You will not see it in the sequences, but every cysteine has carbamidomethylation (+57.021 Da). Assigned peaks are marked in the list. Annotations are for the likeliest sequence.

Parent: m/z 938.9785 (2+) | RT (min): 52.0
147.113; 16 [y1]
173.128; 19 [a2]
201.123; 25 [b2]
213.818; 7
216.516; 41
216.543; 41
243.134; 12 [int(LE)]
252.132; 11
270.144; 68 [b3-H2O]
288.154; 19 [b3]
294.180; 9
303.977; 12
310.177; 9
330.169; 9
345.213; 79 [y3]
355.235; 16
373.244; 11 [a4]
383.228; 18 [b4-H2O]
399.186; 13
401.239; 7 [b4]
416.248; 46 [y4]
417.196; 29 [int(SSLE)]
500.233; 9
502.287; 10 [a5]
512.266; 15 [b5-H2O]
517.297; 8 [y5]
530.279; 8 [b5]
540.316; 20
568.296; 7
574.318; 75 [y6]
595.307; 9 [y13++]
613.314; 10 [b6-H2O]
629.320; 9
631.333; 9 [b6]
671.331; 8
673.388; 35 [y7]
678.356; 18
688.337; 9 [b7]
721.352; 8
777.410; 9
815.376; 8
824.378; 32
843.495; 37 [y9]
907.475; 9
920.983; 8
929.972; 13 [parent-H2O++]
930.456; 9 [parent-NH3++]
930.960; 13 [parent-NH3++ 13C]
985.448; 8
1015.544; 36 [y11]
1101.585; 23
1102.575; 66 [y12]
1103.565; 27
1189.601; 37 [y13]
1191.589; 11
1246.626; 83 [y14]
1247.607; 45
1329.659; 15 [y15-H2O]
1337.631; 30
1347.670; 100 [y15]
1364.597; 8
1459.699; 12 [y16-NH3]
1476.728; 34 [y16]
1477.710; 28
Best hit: LSSLETGSSGDGIVGTAPTK (prob. 0.99)
PTMs: none | Chemical formula: C78H133N21O32 | Intensity explained: 67% | Cleavages seen: 15 of 19 | Species: Bos taurus | Precursor neutral mass: 1875.942 Da | Residues the ladder does not order: L1-S2, G10-D11, G12-I13, P18-T19

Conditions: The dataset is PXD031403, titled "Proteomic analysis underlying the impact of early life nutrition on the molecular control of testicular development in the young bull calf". Derived from Bos taurus. Testis tissue homogenized, digested with PreOmics iST kit; label-free DDA on Q Exactive HF-X with M-Class UPLC, C18 column, 85 min gradient. Conditions of this sample: material: testes parenchyma. Digestion of the proteins employed trypsin. Fragmentation by HCD.